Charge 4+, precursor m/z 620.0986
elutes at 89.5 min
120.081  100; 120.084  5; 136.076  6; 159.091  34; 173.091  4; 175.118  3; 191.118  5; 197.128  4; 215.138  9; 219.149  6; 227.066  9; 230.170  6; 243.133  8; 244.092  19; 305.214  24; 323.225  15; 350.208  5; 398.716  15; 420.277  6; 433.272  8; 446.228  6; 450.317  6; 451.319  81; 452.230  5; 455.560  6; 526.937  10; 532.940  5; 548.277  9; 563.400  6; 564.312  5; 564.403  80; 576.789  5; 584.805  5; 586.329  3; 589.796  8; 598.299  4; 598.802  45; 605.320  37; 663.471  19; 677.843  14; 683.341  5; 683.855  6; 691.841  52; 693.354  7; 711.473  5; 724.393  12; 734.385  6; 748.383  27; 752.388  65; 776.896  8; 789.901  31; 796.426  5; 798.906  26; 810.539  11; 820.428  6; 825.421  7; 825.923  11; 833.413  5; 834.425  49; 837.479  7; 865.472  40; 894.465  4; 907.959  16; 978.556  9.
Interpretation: (tmtpro)-YGRN(deam)QGNTWLTAFVLK(tmtpro)
How sure: fairly confident, 95%
Molecular formula: C102[13C]14H179N25[15N]4O30; Calculated mass: 2476.3724 Da; Precursor error: -2.9 ppm; Share of listed intensity explained: 65%; Precursor neutral mass: 2476.365 Da; Stretches of unproven order: Y1-N4, Q5-N7
What each peak is: {"451.319": "y1", "564.403": "y2", "663.471": "y3", "810.539": "y4", "796.426": "b4", "398.716": "b4++", "548.277": "b7++", "598.802": "b8++", "691.841": "b9++", "748.383": "b10++", "798.906": "b11++", "834.425": "b12++", "907.959": "b13++", "589.796": "b8-H2O++", "789.901": "b11-H2O++", "825.421": "b12-H2O++", "173.091": "internal TA", "197.128": "internal LT-H2O", "215.138": "internal LT", "244.092": "internal N(deam)Q", "120.081": "Imm-F", "136.076": "Imm-Y", "159.091": "Imm-W", "305.214": "whole tag", "825.923": "b12-H2O++ isotope"}

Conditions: Sample species: Homo sapiens. Peptides were produced with trypsin as the protease. MS/MS on Orbitrap Exploris 480, fragmentation by HCD.